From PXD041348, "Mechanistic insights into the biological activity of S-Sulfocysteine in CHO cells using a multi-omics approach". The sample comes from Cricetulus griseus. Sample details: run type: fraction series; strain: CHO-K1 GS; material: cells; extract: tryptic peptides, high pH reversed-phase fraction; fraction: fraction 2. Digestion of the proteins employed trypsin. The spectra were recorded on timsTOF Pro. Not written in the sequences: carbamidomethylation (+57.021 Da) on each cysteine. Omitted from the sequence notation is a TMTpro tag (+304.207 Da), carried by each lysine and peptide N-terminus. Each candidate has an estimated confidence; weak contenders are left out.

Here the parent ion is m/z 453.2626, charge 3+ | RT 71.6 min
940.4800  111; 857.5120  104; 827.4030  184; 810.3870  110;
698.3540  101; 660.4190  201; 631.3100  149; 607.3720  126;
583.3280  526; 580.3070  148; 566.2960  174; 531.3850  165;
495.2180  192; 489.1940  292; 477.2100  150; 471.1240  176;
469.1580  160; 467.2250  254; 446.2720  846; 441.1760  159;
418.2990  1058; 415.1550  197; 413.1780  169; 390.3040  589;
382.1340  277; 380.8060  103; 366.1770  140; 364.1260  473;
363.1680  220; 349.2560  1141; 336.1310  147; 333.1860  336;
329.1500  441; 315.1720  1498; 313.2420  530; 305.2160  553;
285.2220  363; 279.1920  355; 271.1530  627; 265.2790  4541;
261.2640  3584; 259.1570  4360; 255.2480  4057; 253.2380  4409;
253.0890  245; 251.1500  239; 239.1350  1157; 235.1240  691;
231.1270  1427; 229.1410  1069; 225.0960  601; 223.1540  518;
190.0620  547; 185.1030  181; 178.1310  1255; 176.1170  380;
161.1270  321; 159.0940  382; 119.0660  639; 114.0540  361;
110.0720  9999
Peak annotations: {"H immonium": 110.0720, "y3-H2O+": 315.1720, "y3+": 333.1860, "EDH-H2O internal": 364.1260, "DHL internal": 366.1770, "EDH internal": 382.1340, "a1+": 390.3040, "b1+": 418.2990, "y4+": 446.2720, "IEDH internal": 495.2180, "b2+": 531.3850, "y5-NH3+": 566.2960, "y5+": 583.3280, "b3+": 660.4190, "y6+": 698.3540, "y7-NH3+": 810.3870, "y7+": 827.4030, "y8+": 940.4800}
Peptide: IIEDHLASR - firm, 99%
Elemental formula: C53[13C]7H101N15[15N]2O18; Theoretical neutral mass: 1356.7686 Da; Share of listed intensity explained: 31%; Bonds covered: 6 of 8; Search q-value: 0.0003; Observed mass: 1356.766 Da; Order not fixed by the main ion series: A7-R9